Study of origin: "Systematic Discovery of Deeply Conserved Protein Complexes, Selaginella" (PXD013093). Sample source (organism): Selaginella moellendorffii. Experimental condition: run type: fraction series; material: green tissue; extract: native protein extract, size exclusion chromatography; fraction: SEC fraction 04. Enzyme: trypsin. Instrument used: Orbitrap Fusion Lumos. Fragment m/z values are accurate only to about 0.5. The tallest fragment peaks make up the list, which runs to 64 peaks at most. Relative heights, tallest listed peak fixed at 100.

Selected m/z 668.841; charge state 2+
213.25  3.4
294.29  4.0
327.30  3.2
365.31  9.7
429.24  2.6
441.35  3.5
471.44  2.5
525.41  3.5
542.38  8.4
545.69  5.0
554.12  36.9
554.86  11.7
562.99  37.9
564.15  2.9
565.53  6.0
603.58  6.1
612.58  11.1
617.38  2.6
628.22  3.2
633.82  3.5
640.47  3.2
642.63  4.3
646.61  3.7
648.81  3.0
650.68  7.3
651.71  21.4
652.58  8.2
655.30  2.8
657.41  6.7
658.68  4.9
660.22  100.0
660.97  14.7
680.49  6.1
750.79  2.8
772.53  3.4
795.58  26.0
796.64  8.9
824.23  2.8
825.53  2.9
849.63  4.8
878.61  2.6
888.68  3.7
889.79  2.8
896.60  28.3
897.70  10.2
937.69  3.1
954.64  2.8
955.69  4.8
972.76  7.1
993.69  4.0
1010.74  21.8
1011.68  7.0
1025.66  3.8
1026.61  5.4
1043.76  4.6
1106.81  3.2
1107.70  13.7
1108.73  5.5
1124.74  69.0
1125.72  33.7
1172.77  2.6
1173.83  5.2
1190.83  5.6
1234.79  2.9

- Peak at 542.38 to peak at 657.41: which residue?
  That is a gap of 115.03, so it matches aspartate (D) (residue mass 115.03).

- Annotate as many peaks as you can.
  294.29  y2 +FK
365.31  y3 +A
565.53  y5 +SI
680.49  y6 +D
795.58  y7 +D
896.60  y8 +T
1010.74  y9 +N
1124.74  y10 +N
562.99  y10++
612.58  y11++ +V
213.25  b2 +LV
327.30  b3 +N
441.35  b4 +N
542.38  b5 +T
657.41  b6 +D
772.53  b7 +D
972.76  b9 +SI
1043.76  b10 +A
1190.83  b11 +F
878.61  y8-H2O
993.69  y9-NH3
1106.81  y10-H2O
1107.70  y10-NH3
554.12  y10-H2O++
525.41  b5-NH3
640.47  b6-NH3
954.64  b9-H2O
955.69  b9-NH3
1025.66  b10-H2O
1026.61  b10-NH3
1172.77  b11-H2O
1173.83  b11-NH3
660.22  precursor-H2O++
796.64  y7 isotope
897.70  y8 isotope
1011.68  y9 isotope
1108.73  y10-NH3 isotope
1125.72  y10 isotope

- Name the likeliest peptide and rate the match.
  LVNNTDDSIAFK
Assignment confidence: 0.99

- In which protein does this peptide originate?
  MSP domain-containing protein (SELMODRAFT_437832, D8QRA1), residues 28 to 39 (not unique: other genes encoding it, 1).

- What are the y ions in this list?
  y2, y3, y5, y6, y7, y8, y9, y10 and y11.